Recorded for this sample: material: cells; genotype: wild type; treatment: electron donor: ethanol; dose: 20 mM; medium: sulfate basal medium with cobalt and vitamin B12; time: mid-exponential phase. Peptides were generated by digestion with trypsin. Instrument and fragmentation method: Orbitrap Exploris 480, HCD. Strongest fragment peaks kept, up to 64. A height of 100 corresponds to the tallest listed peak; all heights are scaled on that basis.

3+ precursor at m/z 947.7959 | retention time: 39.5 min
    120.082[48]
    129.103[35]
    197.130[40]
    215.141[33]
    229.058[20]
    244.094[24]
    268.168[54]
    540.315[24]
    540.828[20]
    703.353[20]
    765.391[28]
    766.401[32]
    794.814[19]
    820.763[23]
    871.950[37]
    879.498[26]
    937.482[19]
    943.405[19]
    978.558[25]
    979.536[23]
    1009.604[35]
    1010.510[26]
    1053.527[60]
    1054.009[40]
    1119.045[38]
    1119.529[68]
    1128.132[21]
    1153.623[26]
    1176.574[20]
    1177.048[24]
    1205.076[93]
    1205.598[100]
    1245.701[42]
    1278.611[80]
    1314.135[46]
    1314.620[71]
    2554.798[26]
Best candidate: ITAFGDMSFEELALENNRTPADIMR
Est. probability: 90%
Modifications: none | Theoretical neutral mass: 2840.3473 Da | Matched intensity: 40% | Stretches of unproven order: I1-T2, D6-M7, S8-E10, E11-P20, A21-R25
Peak annotations:
871.950: y15++
1053.527: y18++
1176.574: y20++
1205.076: y21++
1278.611: y22++
1314.135: y23++
215.141: b2
1119.045: b20++
197.130: b2-H2O
268.168: b3-H2O
120.082: imm(F)